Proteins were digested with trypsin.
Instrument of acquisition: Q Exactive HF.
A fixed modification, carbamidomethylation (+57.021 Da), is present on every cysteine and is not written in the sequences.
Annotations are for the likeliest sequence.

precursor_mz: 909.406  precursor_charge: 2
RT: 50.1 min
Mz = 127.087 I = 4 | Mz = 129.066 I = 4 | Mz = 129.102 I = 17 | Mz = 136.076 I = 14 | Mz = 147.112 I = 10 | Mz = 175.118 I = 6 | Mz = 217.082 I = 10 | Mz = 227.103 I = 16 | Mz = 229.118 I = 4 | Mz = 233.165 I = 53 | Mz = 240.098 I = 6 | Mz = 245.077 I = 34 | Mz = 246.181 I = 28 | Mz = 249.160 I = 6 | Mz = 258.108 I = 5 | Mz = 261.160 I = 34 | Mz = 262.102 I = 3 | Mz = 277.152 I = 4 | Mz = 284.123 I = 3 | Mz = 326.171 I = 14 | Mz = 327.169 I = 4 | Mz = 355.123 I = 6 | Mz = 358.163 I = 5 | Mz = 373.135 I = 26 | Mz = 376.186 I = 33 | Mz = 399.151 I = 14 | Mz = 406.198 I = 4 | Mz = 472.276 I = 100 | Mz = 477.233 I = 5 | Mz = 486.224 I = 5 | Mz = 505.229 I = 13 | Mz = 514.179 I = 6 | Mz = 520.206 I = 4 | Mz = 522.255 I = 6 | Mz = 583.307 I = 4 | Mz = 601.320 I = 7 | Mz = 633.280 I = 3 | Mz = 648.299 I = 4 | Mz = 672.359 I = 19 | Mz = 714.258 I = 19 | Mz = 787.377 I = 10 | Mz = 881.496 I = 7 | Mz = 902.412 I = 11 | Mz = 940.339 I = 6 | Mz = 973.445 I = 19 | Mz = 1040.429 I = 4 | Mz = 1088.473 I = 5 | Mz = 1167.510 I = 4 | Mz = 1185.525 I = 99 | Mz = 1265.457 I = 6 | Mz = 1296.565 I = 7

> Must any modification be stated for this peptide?
The answer is no.

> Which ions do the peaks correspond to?
147.112 -> y1 +K, 246.181 -> y2 +V, 472.276 -> y4 +PE, 601.320 -> y5 +E, 672.359 -> y6 +A, 787.377 -> y7 +D, 902.412 -> y8 +D, 973.445 -> y9 +A, 1088.473 -> y10 +D, 1185.525 -> y11 +P, 261.160 -> b2 +FL, 376.186 -> b3 +D, 505.229 -> b4 +E, 633.280 -> b5 +Q, 129.102 -> y1-H2O, 583.307 -> y5-H2O, 1167.510 -> y11-H2O, 1296.565 -> y12-NH3, 233.165 -> a2, 477.233 -> a4, 217.082 -> int. DE-CO, 227.103 -> int. EP, 229.118 -> int. LD, 240.098 -> int. EQ-H2O, 245.077 -> int. DE, 258.108 -> int. EQ, 284.123 -> int. PDA, 326.171 -> int. PEV, 355.123 -> int. DEQ-H2O, 358.163 -> int. LDE, 373.135 -> int. DEQ, 399.151 -> int. PDAD, 514.179 -> int. PDADD

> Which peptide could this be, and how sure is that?
FLDEQPDADDAEPEVK (prob. 0.99)

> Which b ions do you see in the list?
b2, b3, b4 and b5.